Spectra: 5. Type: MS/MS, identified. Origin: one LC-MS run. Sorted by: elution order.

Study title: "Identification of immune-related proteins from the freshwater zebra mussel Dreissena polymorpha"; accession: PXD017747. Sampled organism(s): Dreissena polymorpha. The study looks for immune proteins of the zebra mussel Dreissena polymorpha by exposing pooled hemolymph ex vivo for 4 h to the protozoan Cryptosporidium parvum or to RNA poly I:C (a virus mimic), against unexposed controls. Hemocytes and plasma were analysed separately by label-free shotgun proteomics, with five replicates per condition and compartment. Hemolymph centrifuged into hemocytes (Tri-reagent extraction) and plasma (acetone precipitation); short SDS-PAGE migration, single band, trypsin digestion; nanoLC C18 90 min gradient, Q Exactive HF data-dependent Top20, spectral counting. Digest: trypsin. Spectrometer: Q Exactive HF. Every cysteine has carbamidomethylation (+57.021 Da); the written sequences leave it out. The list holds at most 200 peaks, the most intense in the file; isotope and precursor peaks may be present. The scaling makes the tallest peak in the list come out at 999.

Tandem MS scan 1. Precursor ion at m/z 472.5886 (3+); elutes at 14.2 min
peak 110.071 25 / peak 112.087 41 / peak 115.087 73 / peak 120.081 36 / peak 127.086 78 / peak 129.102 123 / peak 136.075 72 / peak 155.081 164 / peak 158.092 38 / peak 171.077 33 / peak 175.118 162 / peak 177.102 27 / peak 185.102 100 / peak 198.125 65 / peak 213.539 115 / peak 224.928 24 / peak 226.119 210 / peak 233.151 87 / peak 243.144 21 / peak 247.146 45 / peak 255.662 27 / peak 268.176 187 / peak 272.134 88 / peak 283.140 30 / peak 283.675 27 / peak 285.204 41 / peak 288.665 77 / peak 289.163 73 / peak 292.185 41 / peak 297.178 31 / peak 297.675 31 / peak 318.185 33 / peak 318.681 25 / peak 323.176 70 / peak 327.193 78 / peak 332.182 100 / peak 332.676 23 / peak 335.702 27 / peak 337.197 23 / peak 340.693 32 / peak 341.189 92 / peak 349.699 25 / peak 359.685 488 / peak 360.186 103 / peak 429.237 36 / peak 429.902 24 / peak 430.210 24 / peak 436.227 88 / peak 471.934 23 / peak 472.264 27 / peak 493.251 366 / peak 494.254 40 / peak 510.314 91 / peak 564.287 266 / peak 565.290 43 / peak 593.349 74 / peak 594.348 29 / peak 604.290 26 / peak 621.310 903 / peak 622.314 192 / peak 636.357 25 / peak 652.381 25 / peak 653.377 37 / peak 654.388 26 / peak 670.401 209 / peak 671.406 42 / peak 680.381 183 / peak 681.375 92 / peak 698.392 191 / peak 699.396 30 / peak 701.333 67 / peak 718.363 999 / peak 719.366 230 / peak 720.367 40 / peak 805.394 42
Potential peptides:
1) KRPQTSPGAGFNR	high, 99%
Theoretical neutral mass: 1414.7429 Da | Cleavages seen: 10 of 12 | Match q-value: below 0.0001 | Residues whose order the peaks leave open: K1-R2, P3-Q4
Peak annotations:
immonium R-NH3 112.087
immonium F 120.081
int PG-CO 127.086
int PG 155.081
y1-NH3 158.092
y1 175.118
int PQ-CO 198.125
int PQ 226.119
b4-NH3²⁺ 247.146
b4²⁺ 255.662
b2-NH3 268.176
y2-NH3 272.134
int PGAG 283.140
b2 285.204
y2 289.163
b5-H2O²⁺ 297.178
b5-NH3²⁺ 297.675
b6-H2O²⁺ 340.693
b6-NH3²⁺ 341.189
b6²⁺ 349.699
y7²⁺ 359.685
y7²⁺ M+1 360.186
int PGAGF 430.210
y3 436.227
y4 493.251
y4 M+1 494.254
b4 510.314
y5 564.287
y5 M+1 565.290
b5-H2O 593.349
b5-H2O M+1 594.348
y6-NH3 604.290
y6 621.310
y6 M+1 622.314
a6 670.401
a6 M+1 671.406
b6-H2O 680.381
b6-NH3 681.375
b6 698.392
b6 M+1 699.396
y7-NH3 701.333
y7 718.363
y7 M+1 719.366
y7 M+2 720.367
y8 805.394

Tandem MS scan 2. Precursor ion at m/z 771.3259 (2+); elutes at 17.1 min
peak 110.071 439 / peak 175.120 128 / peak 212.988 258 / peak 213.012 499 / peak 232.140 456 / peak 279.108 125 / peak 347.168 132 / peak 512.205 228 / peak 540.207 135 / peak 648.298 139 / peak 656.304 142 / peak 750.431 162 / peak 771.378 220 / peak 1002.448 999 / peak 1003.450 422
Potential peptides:
1) GEESHPAADVSDDGR	fairly high, 90%
Theoretical neutral mass: 1540.6390 Da | Cleavages seen: 5 of 14 | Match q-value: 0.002 | Residues whose order the peaks leave open: G1-H5, P6-D9, V10-D12
Peak annotations:
immonium H 110.071
y1 175.120
y2 232.140
y3 347.168
b5 540.207
y6 648.298
y10 1002.448
y10 M+1 1003.450

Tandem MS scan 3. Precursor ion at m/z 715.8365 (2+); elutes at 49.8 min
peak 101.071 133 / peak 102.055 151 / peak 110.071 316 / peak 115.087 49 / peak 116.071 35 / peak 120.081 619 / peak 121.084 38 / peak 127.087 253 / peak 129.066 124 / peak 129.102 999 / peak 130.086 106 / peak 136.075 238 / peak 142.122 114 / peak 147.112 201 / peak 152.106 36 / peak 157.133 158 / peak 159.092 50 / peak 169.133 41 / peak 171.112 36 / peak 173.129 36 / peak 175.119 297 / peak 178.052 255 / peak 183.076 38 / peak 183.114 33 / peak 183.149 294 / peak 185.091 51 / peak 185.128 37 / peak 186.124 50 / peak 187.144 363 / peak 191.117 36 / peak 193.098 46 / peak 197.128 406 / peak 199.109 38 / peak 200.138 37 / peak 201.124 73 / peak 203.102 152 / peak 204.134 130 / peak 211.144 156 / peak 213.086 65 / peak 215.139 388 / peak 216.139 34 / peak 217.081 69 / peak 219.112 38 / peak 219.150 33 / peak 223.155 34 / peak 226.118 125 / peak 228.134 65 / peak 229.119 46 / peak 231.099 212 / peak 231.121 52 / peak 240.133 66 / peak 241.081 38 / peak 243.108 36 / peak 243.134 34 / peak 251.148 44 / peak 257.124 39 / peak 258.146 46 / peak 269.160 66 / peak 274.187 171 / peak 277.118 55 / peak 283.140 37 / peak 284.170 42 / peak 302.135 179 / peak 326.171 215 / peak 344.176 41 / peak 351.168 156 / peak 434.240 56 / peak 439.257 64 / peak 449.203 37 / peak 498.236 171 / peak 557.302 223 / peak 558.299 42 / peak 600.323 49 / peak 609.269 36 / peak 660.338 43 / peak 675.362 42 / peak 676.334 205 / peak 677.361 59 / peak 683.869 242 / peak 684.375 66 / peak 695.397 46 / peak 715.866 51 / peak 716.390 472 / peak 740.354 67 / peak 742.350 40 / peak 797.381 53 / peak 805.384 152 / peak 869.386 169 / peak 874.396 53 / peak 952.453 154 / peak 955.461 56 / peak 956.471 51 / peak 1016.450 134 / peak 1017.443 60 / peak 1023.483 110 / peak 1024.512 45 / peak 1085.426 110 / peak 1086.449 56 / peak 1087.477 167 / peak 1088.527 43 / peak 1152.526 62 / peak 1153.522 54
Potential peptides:
1) ITEAFENQFM[+15.9949]GK	high, 99%
Theoretical neutral mass: 1429.6548 Da | Cleavages seen: 8 of 11 | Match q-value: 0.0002 | Residues whose order the peaks leave open: I1-T2, E6-Q8
Peak annotations:
immonium Q 101.071
immonium E 102.055
immonium F 120.081
immonium F M+1 121.084
y1-H2O 129.102
y1-NH3 130.086
y1 147.112
y2-H2O 186.124
a2 187.144
b2-H2O 197.128
y2 204.134
b2 215.139
b2 M+1 216.139
int TEA 302.135
b3-H2O 326.171
b3 344.176
y3 351.168
y4-CH4SO 434.240
int TEAF 449.203
y4 498.236
y5-NH3 609.269
y7-CH4SO 805.384
y7 869.386
y8-CH4SO 952.453
y8 1016.450
y9-CH4SO 1023.483
y9 1087.477
y10-CH4SO 1152.526
y10-CH4SO M+1 1153.522

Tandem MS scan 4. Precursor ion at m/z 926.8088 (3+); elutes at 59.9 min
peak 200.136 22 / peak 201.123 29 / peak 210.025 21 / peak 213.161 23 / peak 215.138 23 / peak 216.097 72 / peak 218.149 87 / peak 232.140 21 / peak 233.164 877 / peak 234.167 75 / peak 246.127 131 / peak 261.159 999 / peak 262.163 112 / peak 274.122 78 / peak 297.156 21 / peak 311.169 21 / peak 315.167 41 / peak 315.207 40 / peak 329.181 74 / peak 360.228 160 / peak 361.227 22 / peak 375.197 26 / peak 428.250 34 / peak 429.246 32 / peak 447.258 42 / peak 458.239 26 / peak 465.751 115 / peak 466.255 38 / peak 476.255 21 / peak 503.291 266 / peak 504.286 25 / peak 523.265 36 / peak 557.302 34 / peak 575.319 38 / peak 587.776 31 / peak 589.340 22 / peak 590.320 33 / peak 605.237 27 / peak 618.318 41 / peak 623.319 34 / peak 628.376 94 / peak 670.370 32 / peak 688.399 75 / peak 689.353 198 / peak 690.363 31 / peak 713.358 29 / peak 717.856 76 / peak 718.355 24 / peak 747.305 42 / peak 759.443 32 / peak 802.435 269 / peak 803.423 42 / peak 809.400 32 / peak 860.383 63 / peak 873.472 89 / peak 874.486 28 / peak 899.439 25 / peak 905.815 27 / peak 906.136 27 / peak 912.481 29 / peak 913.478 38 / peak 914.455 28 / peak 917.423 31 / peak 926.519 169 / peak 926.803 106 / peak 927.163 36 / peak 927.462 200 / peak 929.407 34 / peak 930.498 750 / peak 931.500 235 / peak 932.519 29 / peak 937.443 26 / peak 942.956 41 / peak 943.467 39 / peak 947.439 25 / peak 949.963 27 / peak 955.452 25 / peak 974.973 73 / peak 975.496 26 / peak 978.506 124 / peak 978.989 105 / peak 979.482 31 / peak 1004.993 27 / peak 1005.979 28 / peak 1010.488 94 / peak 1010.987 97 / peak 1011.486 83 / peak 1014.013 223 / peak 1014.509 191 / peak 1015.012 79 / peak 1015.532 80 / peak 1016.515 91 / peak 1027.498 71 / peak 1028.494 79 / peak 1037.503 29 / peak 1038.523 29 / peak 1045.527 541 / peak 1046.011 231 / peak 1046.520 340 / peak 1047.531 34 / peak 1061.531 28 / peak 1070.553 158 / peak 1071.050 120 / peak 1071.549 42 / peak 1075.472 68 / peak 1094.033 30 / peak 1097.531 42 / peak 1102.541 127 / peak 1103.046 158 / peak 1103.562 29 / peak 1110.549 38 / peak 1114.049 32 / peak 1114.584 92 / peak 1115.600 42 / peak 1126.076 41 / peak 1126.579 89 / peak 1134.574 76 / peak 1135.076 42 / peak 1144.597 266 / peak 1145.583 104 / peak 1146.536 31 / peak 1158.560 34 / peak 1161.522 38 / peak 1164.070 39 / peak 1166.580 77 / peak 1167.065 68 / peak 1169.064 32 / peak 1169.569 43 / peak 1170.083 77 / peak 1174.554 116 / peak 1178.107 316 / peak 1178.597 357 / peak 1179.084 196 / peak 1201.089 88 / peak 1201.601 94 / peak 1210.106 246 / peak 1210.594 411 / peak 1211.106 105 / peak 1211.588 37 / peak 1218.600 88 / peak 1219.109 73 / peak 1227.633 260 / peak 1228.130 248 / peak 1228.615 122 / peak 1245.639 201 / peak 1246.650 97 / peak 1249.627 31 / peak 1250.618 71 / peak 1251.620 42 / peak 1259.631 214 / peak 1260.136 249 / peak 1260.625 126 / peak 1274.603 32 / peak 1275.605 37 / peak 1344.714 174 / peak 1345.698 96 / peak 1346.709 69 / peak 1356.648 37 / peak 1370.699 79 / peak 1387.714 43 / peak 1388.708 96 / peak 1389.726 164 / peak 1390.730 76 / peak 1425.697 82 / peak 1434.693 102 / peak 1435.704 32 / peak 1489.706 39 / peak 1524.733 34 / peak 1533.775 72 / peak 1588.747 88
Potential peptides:
1) FLVSQLAAGRM[+15.9949]EDVTVDGALADREAK	high, 99%
Theoretical neutral mass: 2777.4018 Da | Cleavages seen: 18 of 25 | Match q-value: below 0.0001 | Residues whose order the peaks leave open: F1-L2, G9-D13, R23-E24, A25-K26
Peak annotations:
y2-NH3 201.123
int LV 213.161
int SQ 216.097
y2 218.149
a2 233.164
a2 M+1 234.167
b2 261.159
b2 M+1 262.163
int VSQ-H2O 297.156
int VSQ 315.167
y3-H2O 329.181
b3 360.228
int LVSQ 428.250
b4-H2O 429.246
b4 447.258
y9²⁺ 465.751
y9²⁺ M+1 466.255
y4 503.291
y10²⁺ 523.265
b5-H2O 557.302
b5 575.319
y5 618.318
y12²⁺ 623.319
b6 688.399
y6 689.353
b13²⁺ 717.856
b13²⁺ M+1 718.355
b7 759.443
y7 802.435
b15-NH3²⁺ 809.400
y8 873.472
y9-H2O 912.481
y9-NH3 913.478
prec³⁺ 926.803
y9 930.498
y9 M+1 931.500
y17-H2O²⁺ 937.443
y18²⁺ 974.973
y19²⁺ 1010.488
y19²⁺ M+1 1010.987
y19²⁺ M+2 1011.486
y20-CH4SO²⁺ 1014.013
y20-CH4SO²⁺ M+1 1014.509
y20-CH4SO²⁺ M+2 1015.012
y10-H2O 1027.498
y10-NH3 1028.494
y20-NH3²⁺ 1037.503
y10 1045.527
y20²⁺ 1046.011
y20²⁺ M+1 1046.520
y21-CH4SO²⁺ 1070.553
y21-CH4SO²⁺ M+1 1071.050
y21-CH4SO²⁺ M+2 1071.549
y21-NH3²⁺ 1094.033
y21²⁺ 1102.541
y21²⁺ M+1 1103.046
y11-H2O 1126.579
y22-CH4SO²⁺ 1134.574
y22-CH4SO²⁺ M+1 1135.076
y11 1144.597
y22²⁺ 1166.580
y23-H2O²⁺ 1201.089
y23²⁺ 1210.106
y12-H2O 1227.633
y12-NH3 1228.615
y12 1245.639
y12 M+1 1246.650
y24-H2O²⁺ 1250.618
y24²⁺ 1259.631
y24²⁺ M+1 1260.136
y13 1344.714
b13-CH4SO 1370.699
b13 1434.693
b13 M+1 1435.704
b14 1533.775

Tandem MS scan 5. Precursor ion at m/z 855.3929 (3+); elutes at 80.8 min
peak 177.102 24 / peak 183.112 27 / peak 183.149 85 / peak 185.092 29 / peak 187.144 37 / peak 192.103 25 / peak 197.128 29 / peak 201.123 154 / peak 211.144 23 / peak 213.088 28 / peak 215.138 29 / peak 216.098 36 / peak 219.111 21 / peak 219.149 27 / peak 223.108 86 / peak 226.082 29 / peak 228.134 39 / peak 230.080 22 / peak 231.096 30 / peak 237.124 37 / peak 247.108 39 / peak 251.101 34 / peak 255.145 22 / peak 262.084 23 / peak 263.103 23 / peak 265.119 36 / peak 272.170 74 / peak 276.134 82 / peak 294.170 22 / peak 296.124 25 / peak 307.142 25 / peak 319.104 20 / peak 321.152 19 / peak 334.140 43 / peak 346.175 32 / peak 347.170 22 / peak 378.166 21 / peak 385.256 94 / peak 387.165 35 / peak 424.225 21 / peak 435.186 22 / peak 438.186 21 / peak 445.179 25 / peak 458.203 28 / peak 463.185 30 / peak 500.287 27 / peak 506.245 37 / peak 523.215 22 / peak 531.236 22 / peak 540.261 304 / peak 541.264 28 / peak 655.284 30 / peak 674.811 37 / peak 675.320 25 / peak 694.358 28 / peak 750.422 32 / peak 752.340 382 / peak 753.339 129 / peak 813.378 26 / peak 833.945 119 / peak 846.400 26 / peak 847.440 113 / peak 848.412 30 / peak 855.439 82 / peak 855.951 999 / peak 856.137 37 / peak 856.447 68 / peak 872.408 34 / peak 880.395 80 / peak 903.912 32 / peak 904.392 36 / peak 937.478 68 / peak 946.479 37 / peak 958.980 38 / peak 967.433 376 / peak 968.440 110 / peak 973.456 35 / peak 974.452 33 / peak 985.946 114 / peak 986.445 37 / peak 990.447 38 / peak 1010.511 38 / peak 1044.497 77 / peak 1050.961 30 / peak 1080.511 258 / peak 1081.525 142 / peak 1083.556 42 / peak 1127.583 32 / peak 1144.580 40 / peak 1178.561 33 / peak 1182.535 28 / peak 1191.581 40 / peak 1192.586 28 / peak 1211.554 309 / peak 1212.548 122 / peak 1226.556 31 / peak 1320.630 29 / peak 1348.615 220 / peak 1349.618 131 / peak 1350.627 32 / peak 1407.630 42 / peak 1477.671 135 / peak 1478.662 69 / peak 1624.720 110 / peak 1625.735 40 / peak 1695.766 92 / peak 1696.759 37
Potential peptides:
1) ISYTEFQAFEHMLSQPDAMYR	high, 99%
Theoretical neutral mass: 2563.1512 Da | Cleavages seen: 13 of 20 | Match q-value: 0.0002 | Residues whose order the peaks leave open: I1-S2, Y3-E5, F6-Q7, A18-R21
Peak annotations:
b2-H2O 183.112
int PD-CO 185.092
b2 201.123
int PD 213.088
int SQ 216.098
int AF 219.111
int SY-CO 223.108
int TE 231.096
int YT-CO 237.124
int YT-H2O 247.108
int SY 251.101
int YT 265.119
int FQ 276.134
y2-NH3 321.152
b3-H2O 346.175
int FQA 347.170
int TEF 378.166
y4 540.261
y4 M+1 541.264
y5 655.284
y11²⁺ 674.811
y6 752.340
y6 M+1 753.339
y7 880.395
y15-NH3²⁺ 903.912
y8 967.433
y8 M+1 968.440
y16²⁺ 985.946
y16²⁺ M+1 986.445
y9 1080.511
y19²⁺ 1182.535
y10 1211.554
y10 M+1 1212.548
y11 1348.615
y11 M+1 1349.618
y11 M+2 1350.627
y12 1477.671
y12 M+1 1478.662
y13 1624.720
y13 M+1 1625.735
y14 1695.766
y14 M+1 1696.759